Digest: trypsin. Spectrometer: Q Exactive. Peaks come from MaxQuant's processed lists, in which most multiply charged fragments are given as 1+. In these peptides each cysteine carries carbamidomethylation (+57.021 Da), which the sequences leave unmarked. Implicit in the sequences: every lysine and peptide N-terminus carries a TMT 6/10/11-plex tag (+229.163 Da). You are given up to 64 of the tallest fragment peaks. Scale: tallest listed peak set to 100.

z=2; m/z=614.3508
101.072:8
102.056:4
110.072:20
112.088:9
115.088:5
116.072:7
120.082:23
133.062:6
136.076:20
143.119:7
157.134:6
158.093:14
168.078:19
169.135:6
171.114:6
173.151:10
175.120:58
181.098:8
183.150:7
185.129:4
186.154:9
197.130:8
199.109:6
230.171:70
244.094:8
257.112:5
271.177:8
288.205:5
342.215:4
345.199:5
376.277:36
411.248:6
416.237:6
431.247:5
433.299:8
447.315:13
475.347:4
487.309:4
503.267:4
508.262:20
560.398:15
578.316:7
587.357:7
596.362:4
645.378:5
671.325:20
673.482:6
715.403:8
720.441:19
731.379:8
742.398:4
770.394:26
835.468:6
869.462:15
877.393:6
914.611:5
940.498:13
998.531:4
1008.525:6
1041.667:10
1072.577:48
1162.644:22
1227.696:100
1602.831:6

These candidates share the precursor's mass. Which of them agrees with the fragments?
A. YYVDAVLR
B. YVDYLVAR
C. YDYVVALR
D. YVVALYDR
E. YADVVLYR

Result: C, YDYVVALR.

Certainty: 0.99
Fragment annotation: precursor = 1227.696, tag ion = 230.171, y1 = 175.120, b4 = 770.394, b3 = 671.325, immonium Y = 136.076, b2 = 508.262, y6 = 720.441, b5 = 869.462, y1-17 = 158.093, b6 = 940.498, immonium R-17 = 112.088, y2-17 = 271.177, y7 = 835.468, y2 = 288.205, y3-17 = 342.215, a4 = 742.398